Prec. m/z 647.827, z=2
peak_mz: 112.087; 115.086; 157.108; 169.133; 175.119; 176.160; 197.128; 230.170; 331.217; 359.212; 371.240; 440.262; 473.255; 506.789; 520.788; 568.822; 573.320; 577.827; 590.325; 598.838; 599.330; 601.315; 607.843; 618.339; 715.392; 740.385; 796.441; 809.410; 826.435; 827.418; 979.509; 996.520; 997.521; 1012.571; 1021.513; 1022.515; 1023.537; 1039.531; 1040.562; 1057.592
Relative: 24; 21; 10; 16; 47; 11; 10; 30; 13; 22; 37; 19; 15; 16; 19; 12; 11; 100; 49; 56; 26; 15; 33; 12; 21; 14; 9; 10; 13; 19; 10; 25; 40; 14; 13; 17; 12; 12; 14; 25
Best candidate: [+229.1629]-ENQRS[+79.9663]PVR
Match probability: 0.99
Modified residues: a TMT 6/10/11-plex tag on the N-terminus and phosphorylation on S5; Elemental formula: C47[13C]4H89N17[15N]O19P; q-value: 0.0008; Protein's organism: Homo sapiens; Order taken from the database: R4-S5, P6-V7
Fragment annotation: {"y1 +R": 175.119, "y3 +PV": 371.240, "b1 +[+229.1629]-E": 359.212, "b2 +N": 473.255, "b3 +Q": 601.315, "y1-H2O": 157.108, "y4-H3PO4": 440.262, "b4-NH3": 740.385, "b5-H3PO4": 826.435, "a1": 331.217, "a3": 573.320, "prec-H3PO4²⁺": 598.838, "imm. R-NH3": 112.087, "intact tag": 230.170}

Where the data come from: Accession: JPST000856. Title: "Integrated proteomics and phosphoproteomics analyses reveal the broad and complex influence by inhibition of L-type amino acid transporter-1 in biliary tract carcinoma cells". Sampled organism(s): Homo sapiens. Conditions of this sample: strain: KKU-100; material: biliary tract cancer cells; extract: IMAC phosphopeptide enrichment. The peptides result from digestion with trypsin. Acquisition was done on Q Exactive.